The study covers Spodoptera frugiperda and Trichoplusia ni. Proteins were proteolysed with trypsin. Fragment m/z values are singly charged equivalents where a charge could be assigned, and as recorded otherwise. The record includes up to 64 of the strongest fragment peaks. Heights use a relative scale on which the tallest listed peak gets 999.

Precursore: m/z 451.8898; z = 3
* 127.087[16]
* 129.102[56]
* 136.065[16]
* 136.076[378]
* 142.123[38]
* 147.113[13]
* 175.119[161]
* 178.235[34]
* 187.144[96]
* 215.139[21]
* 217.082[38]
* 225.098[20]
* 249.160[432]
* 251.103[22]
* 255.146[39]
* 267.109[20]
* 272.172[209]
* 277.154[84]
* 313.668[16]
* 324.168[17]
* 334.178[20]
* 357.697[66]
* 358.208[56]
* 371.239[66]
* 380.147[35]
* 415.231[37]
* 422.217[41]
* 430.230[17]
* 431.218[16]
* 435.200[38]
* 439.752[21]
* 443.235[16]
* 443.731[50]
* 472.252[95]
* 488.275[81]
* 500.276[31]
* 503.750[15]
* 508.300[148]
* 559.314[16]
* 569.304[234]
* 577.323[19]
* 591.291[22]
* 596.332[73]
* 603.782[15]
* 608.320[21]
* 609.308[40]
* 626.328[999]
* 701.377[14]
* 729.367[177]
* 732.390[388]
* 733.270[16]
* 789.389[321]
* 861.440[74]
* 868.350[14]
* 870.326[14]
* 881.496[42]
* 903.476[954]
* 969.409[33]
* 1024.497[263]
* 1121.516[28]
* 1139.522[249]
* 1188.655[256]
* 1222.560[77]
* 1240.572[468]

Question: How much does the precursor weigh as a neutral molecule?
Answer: Result 1352.648 Da; calc: (m/z − 1.00728) × 3.

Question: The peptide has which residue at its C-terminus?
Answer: It is arginine (R).

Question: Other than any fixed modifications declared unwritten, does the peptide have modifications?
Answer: None to report.

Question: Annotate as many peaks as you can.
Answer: 136.076: immonium Y, 175.119: y1, 187.144: a2, 215.139: b2, 255.146: y2-NH3, 272.172: y2, 324.168: internal SHV, 357.697: y6-H2O²⁺, 371.239: y3, 380.147: internal TDY, 422.217: y7-H2O²⁺, 431.218: y7²⁺, 503.750: y8-H2O²⁺, 508.300: y4, 577.323: y5-H2O, 732.390: y6, 861.440: y7, 1024.497: y8, 1121.516: y9-H2O, 1139.522: y9, 1222.560: y10-H2O, 1240.572: y10

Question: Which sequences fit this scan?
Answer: ITDYEHSHVPR (firm)

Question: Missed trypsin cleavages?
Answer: Missed cleavages: none.

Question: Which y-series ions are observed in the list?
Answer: y1, y2, y3, y4, y6, y7, y8, y9 and y10.

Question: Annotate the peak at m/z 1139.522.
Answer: mz=1139.522; ion=y9; description=the last 9 residues (DYEHSHVPR), charge 1+